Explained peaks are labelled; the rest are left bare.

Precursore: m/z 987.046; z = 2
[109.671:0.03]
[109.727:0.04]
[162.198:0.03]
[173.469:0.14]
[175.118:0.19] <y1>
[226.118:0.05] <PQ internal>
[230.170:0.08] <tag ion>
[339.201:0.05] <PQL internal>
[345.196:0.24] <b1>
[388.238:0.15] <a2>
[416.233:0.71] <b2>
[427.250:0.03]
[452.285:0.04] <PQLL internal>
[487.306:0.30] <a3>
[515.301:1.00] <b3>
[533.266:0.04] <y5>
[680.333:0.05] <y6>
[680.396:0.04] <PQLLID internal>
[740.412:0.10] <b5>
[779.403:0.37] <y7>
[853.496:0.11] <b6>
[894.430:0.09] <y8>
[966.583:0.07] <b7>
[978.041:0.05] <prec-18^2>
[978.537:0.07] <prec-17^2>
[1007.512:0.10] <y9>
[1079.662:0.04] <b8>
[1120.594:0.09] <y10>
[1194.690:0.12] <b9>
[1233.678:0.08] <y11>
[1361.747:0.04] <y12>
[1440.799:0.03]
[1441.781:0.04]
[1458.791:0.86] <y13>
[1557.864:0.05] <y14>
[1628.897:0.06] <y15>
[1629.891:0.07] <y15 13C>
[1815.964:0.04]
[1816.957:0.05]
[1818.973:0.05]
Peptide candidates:
  [+229.1629]-DAVPQLLIDVFGVSDR: 99%
Mods: a TMT 6/10/11-plex tag on the N-terminus; Theoretical neutral mass: 1972.0832 Da; Matched intensity: 92%; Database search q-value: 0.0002; Protein match: Protein transport protein SEC24 (CTHT_0048450, G0SB06); Species: Chaetomium thermophilum; Order taken from the database: G12-D15

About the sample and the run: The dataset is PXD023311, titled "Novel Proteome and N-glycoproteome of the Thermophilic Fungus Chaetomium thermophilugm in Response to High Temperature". The sample is from Thermochaetoides thermophila. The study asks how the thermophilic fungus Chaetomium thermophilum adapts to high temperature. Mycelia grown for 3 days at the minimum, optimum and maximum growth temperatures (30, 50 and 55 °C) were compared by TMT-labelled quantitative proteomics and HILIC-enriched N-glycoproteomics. Sample details: strain: CGMCC 3.17990; material: mycelium; medium: CCM medium; time: 3 days growth; temperature: 30, 50 and 55 °C mixed in one TMT set; fraction: 9. The proteins had been digested by trypsin. Precursors were fragmented using HCD; instrument: Q Exactive Plus.